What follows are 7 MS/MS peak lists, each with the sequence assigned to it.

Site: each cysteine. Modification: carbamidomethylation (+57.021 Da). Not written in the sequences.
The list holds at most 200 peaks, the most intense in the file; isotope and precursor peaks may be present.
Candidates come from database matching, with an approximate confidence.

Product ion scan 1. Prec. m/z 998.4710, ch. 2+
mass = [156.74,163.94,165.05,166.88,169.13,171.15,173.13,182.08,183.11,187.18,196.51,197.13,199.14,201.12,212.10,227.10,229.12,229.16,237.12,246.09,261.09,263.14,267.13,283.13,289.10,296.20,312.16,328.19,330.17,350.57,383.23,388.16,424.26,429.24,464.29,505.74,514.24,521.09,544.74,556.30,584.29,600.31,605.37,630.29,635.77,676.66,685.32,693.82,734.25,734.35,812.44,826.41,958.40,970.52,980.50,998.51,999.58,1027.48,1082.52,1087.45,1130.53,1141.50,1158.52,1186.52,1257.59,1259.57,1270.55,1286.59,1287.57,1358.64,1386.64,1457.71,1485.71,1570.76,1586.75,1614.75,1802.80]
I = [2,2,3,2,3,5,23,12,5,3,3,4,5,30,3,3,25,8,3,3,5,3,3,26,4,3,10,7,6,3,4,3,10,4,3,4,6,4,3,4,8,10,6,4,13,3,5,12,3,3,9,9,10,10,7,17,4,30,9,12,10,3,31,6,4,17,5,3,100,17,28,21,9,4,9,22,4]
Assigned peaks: 182.08 [y1 +Y] | 283.13 [y2 +T] | 201.12 [b2 +SI] | 330.17 [b3 +E] | 600.31 [b5 +NR] | 826.41 [b7 +PE] | 1027.48 [b9 +SN] | 514.24 [b9++] | 1158.52 [b10 +M] | 1287.57 [b11 +E] | 1386.64 [b12 +V] | 693.82 [b12++] | 1485.71 [b13 +V] | 1614.75 [b14 +E] | 183.11 [b2-H2O] | 312.16 [b3-H2O] | 1141.50 [b10-NH3] | 1270.55 [b11-NH3] | 635.77 [b11-NH3++] | 734.35 [b13-H2O++] | 173.13 [a2] | 1130.53 [a10] | 1259.57 [a11] | 1358.64 [a12] | 1457.71 [a13] | 1586.75 [a14] | 171.15 [internal VV-CO] | 199.14 [internal VV] | 227.10 [internal PE] | 229.12 [internal EV] | 246.09 [internal NM] | 261.09 [internal ME] | 328.19 [internal EVV] | 429.24 [internal VEVT]
Peptide matches:
- SIENRPESNMEVVEVTY	99%
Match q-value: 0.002
Taxon: Caenorhabditis elegans

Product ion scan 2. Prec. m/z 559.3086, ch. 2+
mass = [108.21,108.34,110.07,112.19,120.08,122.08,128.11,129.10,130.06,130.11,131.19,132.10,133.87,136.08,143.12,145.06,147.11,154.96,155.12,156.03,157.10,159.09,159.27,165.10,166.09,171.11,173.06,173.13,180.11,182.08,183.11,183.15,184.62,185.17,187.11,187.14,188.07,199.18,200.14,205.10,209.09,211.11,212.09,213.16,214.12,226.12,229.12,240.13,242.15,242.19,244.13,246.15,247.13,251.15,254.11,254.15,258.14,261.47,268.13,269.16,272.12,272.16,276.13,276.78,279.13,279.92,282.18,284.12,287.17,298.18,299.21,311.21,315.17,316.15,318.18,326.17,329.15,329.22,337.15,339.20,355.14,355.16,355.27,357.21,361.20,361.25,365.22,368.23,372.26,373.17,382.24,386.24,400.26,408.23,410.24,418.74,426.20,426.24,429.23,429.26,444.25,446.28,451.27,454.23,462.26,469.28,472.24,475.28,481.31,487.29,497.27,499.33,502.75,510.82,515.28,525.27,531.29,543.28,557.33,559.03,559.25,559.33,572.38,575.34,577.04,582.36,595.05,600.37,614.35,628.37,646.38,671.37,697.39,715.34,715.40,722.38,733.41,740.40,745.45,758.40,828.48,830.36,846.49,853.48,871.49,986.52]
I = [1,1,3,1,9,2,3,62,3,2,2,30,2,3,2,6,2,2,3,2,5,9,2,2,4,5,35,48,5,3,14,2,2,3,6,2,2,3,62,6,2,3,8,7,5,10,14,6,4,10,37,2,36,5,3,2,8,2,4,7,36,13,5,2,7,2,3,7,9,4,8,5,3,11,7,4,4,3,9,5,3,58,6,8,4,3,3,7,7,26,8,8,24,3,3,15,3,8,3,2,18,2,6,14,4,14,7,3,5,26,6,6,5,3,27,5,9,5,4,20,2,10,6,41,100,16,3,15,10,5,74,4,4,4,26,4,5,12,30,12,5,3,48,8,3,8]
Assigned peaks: 132.10 [y1 +L] | 247.13 [y2 +D] | 575.34 [y5 +KSI] | 646.38 [y6 +A] | 745.45 [y7 +V] | 846.49 [y8 +T] | 173.06 [b2 +DG] | 272.12 [b3 +V] | 373.17 [b4 +T] | 472.24 [b5 +V] | 543.28 [b6 +A] | 671.37 [b7 +K] | 758.40 [b8 +S] | 871.49 [b9 +I] | 986.52 [b10 +D] | 229.12 [y2-H2O] | 429.23 [y4-H2O] | 557.33 [y5-H2O] | 628.37 [y6-H2O] | 828.48 [y8-H2O] | 254.11 [b3-H2O] | 355.16 [b4-H2O] | 454.23 [b5-H2O] | 525.27 [b6-H2O] | 740.40 [b8-H2O] | 853.48 [b9-H2O] | 145.06 [a2] | 244.13 [a3] | 444.25 [a5] | 515.28 [a6] | 129.10 [internal GV-CO] | 143.12 [internal VA-CO] | 157.10 [internal GV] | 171.11 [internal VA] | 200.14 [internal AK] | 240.13 [internal GVT-H2O] | 254.15 [internal TVA-H2O] | 258.14 [internal GVT] | 269.16 [internal AKS-H2O] | 272.16 [internal TVA] | 287.17 [internal AKS] | 299.21 [internal VAK] | 311.21 [internal KSI-H2O] | 316.15 [internal SID] | 329.22 [internal KSI] | 357.21 [internal GVTV] | 386.24 [internal VAKS] | 400.26 [internal TVAK] | 130.11 [internal GV-CO isotope]
Peptide matches:
- DGVTVAKSIDL	99%
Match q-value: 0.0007
Taxon: Caenorhabditis elegans

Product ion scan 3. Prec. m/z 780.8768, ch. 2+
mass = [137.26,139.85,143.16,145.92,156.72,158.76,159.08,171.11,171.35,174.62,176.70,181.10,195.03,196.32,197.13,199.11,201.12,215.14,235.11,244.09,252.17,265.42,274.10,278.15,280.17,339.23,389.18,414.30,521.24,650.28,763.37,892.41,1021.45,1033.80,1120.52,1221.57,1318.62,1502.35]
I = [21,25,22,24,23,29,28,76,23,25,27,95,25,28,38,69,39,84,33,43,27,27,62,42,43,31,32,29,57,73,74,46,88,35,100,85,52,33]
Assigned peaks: 278.15 [y2 +MK] | 521.24 [y4 +NE] | 650.28 [y5 +E] | 763.37 [y6 +I] | 892.41 [y7 +E] | 1021.45 [y8 +E] | 1120.52 [y9 +V] | 1221.57 [y10 +T] | 1318.62 [y11 +P] | 389.18 [y3-H2O] | 215.14 [a2] | 171.11 [internal PT-CO] | 181.10 [internal PT-H2O] | 199.11 [internal PT] | 201.12 [internal TV] | 244.09 [internal EN]
Peptide matches:
- ELPTVEEIENEMK	99%
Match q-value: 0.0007
Taxon: Caenorhabditis elegans

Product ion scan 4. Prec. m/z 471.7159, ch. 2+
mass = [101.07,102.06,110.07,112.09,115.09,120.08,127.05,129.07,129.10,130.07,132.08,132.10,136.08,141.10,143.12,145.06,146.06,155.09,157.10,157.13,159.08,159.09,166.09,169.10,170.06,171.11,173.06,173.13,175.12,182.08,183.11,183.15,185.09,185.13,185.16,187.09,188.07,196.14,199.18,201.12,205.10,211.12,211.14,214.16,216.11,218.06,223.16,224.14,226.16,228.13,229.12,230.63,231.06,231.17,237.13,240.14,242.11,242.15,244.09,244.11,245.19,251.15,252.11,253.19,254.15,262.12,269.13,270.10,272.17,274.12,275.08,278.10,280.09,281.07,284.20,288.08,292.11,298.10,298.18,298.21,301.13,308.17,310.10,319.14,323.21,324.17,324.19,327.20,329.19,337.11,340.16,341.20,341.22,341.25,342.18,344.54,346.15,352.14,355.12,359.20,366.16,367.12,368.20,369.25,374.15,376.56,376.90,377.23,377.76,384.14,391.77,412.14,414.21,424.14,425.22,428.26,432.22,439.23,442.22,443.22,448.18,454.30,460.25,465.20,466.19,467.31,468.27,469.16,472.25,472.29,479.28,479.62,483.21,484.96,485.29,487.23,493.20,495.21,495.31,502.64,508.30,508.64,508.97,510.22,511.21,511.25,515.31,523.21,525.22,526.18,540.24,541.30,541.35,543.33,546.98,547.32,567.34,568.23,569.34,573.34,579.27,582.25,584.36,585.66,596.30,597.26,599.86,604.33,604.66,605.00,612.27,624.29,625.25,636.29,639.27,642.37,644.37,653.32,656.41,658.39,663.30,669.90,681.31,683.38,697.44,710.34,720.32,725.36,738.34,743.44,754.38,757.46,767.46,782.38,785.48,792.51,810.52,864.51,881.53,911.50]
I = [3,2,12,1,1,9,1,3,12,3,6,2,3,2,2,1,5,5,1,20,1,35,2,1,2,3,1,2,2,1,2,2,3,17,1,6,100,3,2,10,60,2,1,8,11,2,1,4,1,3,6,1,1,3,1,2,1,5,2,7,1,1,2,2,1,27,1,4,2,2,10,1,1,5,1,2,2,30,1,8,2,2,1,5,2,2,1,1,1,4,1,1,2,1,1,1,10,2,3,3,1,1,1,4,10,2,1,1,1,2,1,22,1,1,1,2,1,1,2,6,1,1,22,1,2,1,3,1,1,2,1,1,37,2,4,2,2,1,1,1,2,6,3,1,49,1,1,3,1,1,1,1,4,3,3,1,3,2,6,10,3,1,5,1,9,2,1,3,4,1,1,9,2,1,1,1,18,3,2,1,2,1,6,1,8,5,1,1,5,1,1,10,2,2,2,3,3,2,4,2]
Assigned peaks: 205.10 [y1 +W] | 262.12 [y2 +G] | 319.14 [y3 +G] | 432.22 [y4 +I] | 298.10 [b2 +HC] | 355.12 [b3 +G] | 412.14 [b4 +G] | 511.21 [b5 +V] | 624.29 [b6 +I] | 681.31 [b7 +G] | 738.34 [b8 +G] | 187.09 [y1-H2O] | 244.11 [y2-H2O] | 301.13 [y3-H2O] | 414.21 [y4-H2O] | 280.09 [b2-H2O] | 337.11 [b3-H2O] | 493.20 [b5-H2O] | 663.30 [b7-H2O] | 720.32 [b8-H2O] | 270.10 [a2] | 384.14 [a4] | 483.21 [a5] | 596.30 [a6] | 653.32 [a7] | 710.34 [a8] | 228.13 [internal IGG] | 275.08 [internal CGG] | 327.20 [internal GGVI] | 374.15 [internal CGGV] | 110.07 [H immonium] | 159.09 [W immonium]
Peptide matches:
- HCGGVIGGW	99%
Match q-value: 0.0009
Taxon: Caenorhabditis elegans

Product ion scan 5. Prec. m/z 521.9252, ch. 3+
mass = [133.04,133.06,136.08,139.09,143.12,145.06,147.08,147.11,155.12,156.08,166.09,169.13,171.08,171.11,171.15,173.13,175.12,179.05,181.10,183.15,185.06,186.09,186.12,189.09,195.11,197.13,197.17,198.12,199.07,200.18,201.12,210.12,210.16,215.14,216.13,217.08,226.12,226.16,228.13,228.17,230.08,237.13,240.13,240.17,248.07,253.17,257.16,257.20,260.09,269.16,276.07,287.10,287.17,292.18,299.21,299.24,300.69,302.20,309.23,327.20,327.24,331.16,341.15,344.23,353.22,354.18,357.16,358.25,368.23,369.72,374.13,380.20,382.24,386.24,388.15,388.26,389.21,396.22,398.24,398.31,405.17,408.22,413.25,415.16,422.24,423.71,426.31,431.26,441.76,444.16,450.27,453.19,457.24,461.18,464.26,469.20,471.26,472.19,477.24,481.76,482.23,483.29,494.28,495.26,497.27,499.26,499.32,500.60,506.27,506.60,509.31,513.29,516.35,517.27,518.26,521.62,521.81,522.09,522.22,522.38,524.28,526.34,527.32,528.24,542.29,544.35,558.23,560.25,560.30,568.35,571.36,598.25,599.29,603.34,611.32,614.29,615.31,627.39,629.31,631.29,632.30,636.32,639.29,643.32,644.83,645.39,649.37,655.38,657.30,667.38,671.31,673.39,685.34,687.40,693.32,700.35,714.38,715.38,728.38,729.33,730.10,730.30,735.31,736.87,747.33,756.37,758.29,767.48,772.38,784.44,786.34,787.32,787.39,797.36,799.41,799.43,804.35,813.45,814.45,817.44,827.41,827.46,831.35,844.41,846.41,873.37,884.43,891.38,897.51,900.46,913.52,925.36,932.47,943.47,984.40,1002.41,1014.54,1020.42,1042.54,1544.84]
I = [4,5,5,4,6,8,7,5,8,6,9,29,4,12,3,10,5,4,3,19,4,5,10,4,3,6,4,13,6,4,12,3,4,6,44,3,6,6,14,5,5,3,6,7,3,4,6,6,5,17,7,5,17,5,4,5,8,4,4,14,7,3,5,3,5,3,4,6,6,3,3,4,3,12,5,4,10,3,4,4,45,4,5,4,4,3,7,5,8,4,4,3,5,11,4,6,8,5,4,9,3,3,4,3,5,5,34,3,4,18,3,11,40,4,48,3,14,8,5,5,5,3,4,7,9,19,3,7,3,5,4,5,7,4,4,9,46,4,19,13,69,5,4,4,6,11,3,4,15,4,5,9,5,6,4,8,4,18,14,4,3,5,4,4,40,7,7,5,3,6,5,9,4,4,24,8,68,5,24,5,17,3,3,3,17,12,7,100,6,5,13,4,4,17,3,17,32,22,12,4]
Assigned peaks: 405.17 [y3 +RDD] | 518.26 [y4 +I] | 632.30 [y5 +N] | 747.33 [y6 +D] | 804.35 [y7 +G] | 891.38 [y8 +S] | 1020.42 [y9 +E] | 257.20 [b2 +KK] | 344.23 [b3 +S] | 431.26 [b4 +S] | 216.13 [b4++] | 544.35 [b5 +I] | 673.39 [b6 +E] | 817.44 [b8 +SG] | 932.47 [b9 +D] | 388.15 [y3-NH3] | 614.29 [y5-H2O] | 730.30 [y6-NH3] | 786.34 [y7-H2O] | 787.32 [y7-NH3] | 873.37 [y8-H2O] | 1002.41 [y9-H2O] | 240.17 [b2-NH3] | 327.20 [b3-NH3] | 413.25 [b4-H2O] | 526.34 [b5-H2O] | 527.32 [b5-NH3] | 655.38 [b6-H2O] | 799.43 [b8-H2O] | 516.35 [a5] | 645.39 [a6] | 260.09 [internal SGD] | 287.10 [internal GDN] | 374.13 [internal SGDN] | 499.26 [internal DNIR]
Peptide matches:
- KKSSIESGDNIRDD	99%
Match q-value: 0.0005
Taxon: Caenorhabditis elegans

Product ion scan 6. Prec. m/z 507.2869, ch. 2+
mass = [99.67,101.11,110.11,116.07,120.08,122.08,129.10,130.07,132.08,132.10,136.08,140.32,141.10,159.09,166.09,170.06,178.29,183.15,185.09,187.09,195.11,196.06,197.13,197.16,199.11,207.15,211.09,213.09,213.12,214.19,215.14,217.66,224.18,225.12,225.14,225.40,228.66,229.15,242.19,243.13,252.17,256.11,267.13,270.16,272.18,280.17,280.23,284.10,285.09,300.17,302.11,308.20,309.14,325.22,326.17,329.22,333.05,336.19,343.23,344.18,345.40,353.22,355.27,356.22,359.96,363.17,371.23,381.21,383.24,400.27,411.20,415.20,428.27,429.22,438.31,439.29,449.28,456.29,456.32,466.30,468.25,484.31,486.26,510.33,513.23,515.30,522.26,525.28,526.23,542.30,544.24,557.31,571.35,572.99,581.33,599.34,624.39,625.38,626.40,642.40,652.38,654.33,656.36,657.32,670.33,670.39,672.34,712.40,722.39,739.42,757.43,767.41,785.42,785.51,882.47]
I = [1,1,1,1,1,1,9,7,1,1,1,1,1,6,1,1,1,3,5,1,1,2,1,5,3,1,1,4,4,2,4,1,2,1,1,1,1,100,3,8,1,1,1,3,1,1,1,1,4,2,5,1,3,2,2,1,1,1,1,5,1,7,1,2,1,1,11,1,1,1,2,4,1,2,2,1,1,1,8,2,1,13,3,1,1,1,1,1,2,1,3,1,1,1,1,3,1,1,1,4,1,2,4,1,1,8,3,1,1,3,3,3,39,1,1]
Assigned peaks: 132.10 [y1 +L] | 229.15 [y2 +P] | 344.18 [y3 +D] | 242.19 [b2 +KL] | 371.23 [b3 +E] | 484.31 [b4 +I] | 670.39 [b5 +W] | 785.42 [b6 +D] | 882.47 [b7 +P] | 326.17 [y3-H2O] | 224.18 [b2-H2O] | 353.22 [b3-H2O] | 466.30 [b4-H2O] | 652.38 [b5-H2O] | 767.41 [b6-H2O] | 101.11 [a1] | 214.19 [a2] | 343.23 [a3] | 456.32 [a4] | 642.40 [a5] | 757.43 [a6] | 185.09 [internal DP-CO] | 213.09 [internal DP] | 215.14 [internal LE-CO] | 225.12 [internal LE-H2O] | 243.13 [internal LE] | 272.18 [internal IW-CO] | 300.17 [internal IW] | 302.11 [internal WD] | 356.22 [internal LEI] | 411.20 [internal EIW-H2O] | 415.20 [internal IWD] | 429.22 [internal EIW] | 542.30 [internal LEIW] | 544.24 [internal EIWD] | 159.09 [W immonium]
Peptide matches:
- KLEIWDPL	99%
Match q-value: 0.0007
Taxon: Caenorhabditis elegans

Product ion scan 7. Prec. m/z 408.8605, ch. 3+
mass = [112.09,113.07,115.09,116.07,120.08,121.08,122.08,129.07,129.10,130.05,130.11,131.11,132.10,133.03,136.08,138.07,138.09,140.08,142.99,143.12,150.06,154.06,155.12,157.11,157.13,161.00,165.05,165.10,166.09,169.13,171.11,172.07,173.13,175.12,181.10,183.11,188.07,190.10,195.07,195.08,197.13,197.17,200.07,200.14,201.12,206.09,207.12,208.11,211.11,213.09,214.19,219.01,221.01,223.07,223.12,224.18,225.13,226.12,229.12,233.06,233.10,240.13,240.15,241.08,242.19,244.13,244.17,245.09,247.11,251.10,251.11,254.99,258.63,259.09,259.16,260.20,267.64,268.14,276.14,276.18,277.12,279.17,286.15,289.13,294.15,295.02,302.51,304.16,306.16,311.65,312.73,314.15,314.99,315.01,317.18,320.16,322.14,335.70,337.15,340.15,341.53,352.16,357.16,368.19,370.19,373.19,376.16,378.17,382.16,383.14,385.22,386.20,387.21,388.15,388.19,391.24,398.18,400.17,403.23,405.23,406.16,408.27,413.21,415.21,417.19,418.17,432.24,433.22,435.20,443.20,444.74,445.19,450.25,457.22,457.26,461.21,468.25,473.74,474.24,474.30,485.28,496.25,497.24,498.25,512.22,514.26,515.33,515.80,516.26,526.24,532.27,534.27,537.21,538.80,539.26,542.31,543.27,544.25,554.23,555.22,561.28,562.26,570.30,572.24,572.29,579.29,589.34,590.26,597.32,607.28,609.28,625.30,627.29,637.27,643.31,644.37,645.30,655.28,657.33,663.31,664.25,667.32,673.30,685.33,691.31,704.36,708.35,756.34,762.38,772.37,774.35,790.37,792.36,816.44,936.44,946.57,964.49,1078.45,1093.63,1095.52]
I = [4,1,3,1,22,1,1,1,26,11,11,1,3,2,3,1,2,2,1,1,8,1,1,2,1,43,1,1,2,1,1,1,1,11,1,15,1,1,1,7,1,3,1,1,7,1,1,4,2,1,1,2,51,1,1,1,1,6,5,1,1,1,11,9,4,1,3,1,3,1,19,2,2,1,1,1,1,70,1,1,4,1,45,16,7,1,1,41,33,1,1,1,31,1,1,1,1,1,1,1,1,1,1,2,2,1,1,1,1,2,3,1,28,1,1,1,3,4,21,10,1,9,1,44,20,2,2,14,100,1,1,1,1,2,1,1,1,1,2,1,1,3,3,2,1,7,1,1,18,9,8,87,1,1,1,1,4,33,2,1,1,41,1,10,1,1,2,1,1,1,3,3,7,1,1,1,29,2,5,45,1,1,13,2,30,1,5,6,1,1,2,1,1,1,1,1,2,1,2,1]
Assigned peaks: 150.06 [y1 +M] | 306.16 [y2 +R] | 435.20 [y3 +E] | 534.27 [y4 +V] | 267.64 [y4++] | 663.31 [y5 +E] | 792.36 [y6 +E] | 1095.52 [y8 +RF] | 286.15 [b2 +ER] | 433.22 [b3 +F] | 562.26 [b4 +E] | 691.31 [b5 +E] | 790.37 [b6 +V] | 289.13 [y2-NH3] | 417.19 [y3-H2O] | 418.17 [y3-NH3] | 516.26 [y4-H2O] | 258.63 [y4-H2O++] | 645.30 [y5-H2O] | 774.35 [y6-H2O] | 461.21 [y7-H2O++] | 539.26 [y8-H2O++] | 268.14 [b2-H2O] | 415.21 [b3-H2O] | 208.11 [b3-H2O++] | 544.25 [b4-H2O] | 673.30 [b5-H2O] | 337.15 [b5-H2O++] | 772.37 [b6-H2O] | 405.23 [a3] | 762.38 [a6] | 201.12 [internal EV-CO] | 211.11 [internal EV-H2O] | 229.12 [internal EV] | 241.08 [internal EE-H2O] | 259.09 [internal EE] | 277.12 [internal FE] | 385.22 [internal VER] | 388.15 [internal FEE-H2O] | 406.16 [internal FEE] | 514.26 [internal EVER] | 112.09 [R-NH3 immonium] | 120.08 [F immonium] | 121.08 [F immonium isotope]
Peptide matches:
- ERFEEVERM	99%
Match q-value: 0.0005
Taxon: Caenorhabditis elegans

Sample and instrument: Species of origin: Caenorhabditis elegans. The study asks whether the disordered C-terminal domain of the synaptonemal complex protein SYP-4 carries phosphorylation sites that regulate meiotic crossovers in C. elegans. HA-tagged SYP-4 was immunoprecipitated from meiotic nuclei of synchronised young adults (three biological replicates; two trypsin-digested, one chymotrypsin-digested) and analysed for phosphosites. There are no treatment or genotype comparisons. The proteins were cleaved with chymotrypsin.